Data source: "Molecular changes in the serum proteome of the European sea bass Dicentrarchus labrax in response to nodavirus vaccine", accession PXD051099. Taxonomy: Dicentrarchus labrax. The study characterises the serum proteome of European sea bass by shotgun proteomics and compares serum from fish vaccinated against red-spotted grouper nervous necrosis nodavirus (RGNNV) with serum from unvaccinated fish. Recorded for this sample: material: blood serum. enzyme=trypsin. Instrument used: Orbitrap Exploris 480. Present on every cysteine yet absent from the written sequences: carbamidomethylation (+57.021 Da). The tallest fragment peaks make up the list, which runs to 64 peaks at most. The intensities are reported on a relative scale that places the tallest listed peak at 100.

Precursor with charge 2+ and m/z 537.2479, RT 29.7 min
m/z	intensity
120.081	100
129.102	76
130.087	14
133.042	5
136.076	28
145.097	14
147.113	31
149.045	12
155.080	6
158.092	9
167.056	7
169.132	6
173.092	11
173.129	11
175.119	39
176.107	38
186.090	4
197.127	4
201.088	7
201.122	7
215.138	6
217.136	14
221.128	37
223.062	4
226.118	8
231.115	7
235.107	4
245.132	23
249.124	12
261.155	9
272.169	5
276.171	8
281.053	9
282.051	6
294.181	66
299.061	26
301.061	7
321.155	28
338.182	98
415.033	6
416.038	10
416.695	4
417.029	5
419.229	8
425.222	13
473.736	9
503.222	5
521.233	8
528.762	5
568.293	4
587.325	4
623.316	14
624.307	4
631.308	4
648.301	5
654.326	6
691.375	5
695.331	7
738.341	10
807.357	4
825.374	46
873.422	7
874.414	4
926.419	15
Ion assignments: 120.081 Imm-F | 129.102 y1-H2O+ | 130.087 y1-NH3+ | 147.113 y1+ | 221.128 a2+ | 231.115 b2-H2O+ | 249.124 b2+ | 261.155 y2+ | 419.229 y4+ | 623.316 y6+ | 738.341 y7+ | 807.357 y8-H2O+ | 825.374 y8+ | 926.419 y9+
Call: FTSDGFGTNK (99%)
Share of listed intensity explained: 37%
Bond coverage: 7 of 9
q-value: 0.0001
Taxon: Dicentrarchus labrax
Measured neutral mass: 1072.481 Da
Stretches of unproven order: G5-F6, G7-T8